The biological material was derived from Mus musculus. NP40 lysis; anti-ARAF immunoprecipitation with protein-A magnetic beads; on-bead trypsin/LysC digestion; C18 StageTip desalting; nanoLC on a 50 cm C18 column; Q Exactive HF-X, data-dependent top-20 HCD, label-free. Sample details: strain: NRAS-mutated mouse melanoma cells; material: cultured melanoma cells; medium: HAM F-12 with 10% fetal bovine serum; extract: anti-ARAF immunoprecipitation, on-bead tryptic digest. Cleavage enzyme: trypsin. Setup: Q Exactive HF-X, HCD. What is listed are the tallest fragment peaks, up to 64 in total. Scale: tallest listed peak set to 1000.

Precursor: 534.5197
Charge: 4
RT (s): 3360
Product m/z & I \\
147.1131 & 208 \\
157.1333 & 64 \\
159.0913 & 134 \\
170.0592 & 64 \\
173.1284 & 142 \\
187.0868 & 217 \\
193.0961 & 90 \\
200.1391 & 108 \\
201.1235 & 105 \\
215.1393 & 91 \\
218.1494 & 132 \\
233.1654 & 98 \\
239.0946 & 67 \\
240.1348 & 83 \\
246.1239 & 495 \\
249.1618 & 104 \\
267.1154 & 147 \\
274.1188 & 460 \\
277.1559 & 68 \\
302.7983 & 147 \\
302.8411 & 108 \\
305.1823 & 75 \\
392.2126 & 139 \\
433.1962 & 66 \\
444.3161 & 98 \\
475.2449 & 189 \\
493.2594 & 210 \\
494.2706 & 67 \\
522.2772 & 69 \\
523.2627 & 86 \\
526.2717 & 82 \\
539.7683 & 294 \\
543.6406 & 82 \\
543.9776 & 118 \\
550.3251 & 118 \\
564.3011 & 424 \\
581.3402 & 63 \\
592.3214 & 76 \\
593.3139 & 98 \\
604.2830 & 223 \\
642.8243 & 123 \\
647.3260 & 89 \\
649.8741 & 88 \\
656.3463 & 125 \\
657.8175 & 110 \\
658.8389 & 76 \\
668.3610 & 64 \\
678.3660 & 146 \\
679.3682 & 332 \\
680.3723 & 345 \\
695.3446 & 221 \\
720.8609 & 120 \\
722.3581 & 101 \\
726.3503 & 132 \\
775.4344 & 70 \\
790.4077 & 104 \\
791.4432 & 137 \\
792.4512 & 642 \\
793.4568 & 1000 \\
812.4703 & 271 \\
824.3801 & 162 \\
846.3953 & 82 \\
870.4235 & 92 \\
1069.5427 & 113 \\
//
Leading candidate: KAPKEELASDLEEMATSSAK
Posterior probability: 99%
Modifications: none
Molecular formula: C89H151N23O35S
Mass error: +1.6 ppm
Explained intensity: 25%
Backbone bonds with an ion: 10 of 19
Protein: Nucleolar protein 56 (Nop56, Q9D6Z1)
Protein's organism: Mus musculus
Order not fixed by the main ion series: K1-A2, P3-D10, L11-E12
Fragment ions:
m/z 147.1131: y1+
m/z 200.1391: b2+
m/z 201.1235: y2-NH3+
m/z 218.1494: y2+
m/z 305.1823: y3+
m/z 392.2126: y4+
m/z 475.2449: y5-H2O+
m/z 493.2594: y5+
m/z 526.2717: b10-H2O++
m/z 564.3011: y6+
m/z 647.3260: b12-H2O++
m/z 656.3463: b12++
m/z 668.3610: int PKEELA
m/z 695.3446: y7+
m/z 720.8609: b13++
m/z 824.3801: y8+
m/z 1069.5427: b10+